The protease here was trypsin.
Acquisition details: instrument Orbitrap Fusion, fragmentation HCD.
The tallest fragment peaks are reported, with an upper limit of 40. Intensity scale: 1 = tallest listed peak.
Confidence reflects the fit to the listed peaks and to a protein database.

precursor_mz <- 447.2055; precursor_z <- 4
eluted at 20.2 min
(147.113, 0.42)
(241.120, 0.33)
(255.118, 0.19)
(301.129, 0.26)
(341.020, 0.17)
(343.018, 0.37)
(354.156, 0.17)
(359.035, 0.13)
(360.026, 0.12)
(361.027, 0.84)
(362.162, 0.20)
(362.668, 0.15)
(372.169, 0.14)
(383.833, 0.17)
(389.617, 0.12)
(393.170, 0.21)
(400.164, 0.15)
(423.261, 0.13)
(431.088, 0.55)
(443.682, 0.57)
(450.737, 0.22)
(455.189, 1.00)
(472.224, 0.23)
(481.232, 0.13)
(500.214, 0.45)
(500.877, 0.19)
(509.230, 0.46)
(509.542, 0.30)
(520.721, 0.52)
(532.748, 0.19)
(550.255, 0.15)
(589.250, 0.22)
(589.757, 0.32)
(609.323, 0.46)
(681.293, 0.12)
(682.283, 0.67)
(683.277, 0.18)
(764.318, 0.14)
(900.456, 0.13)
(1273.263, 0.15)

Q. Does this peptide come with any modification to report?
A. Yes, it carries dioxidation on M7.

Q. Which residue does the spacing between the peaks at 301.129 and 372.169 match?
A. Spacing 71.040 -> alanine (A), residue mass 71.037.

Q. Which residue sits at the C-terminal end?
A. K, that is, lysine.

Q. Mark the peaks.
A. 147.113: y_1 +K, 423.261: y_3 +YI, 609.323: y_5 +AD, 900.456: y_8 +PGH, 450.737: y_8^2+, 589.757: y_10^2+ +DM(+31.99), 472.224: y_12^3+ +HV, 550.255: y_14^3+ +YA, 301.129: b_2 +HY, 372.169: b_3 +A, 509.230: b_4 +H, 255.118: b_4^2+, 362.162: b_6^2+ +VD, 443.682: b_7^2+ +M(+31.99), 520.721: b_9^2+ +PG, 589.250: b_10^2+ +H, 393.170: b_10^3+, 682.283: b_12^2+ +AD, 455.189: b_12^3+, 509.542: b_13^3+ +Y, 354.156: b_3-H2O, 481.232: a_4

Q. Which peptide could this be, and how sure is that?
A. HYAHVDM(+31.99)PGHADYIK
Match confidence: 90%

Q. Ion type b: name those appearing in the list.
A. b2, b3, b4, b6, b7, b9, b10, b12 and b13.

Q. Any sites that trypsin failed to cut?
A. Missed cleavages: none.

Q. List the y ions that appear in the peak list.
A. y1, y3, y5, y8, y10, y12 and y14.